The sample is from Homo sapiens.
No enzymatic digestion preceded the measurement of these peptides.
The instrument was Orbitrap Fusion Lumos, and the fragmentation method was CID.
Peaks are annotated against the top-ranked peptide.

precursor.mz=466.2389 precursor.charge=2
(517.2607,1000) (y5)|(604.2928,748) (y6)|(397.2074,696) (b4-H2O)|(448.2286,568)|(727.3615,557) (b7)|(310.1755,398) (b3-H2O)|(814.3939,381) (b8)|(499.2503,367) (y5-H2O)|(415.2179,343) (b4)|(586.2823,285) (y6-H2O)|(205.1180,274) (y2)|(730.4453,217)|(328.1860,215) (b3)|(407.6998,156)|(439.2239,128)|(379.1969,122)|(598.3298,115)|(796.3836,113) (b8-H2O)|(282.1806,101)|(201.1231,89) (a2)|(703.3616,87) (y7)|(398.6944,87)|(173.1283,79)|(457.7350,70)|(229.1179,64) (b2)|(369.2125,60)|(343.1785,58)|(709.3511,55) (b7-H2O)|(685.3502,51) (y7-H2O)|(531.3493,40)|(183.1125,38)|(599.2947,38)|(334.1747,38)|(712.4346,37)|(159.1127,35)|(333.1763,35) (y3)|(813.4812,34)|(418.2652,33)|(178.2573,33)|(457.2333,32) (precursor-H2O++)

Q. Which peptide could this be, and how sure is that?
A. EVVSPSQSV
Est. probability: 99%
Not ruled out: none found
Probable co-eluting peptide: TVAQIKATV (2+, m/z 465.78): 418.2652 y4 | 531.3493 y5 | 712.4346 b7 | 730.4453 y7 | 813.4812 b8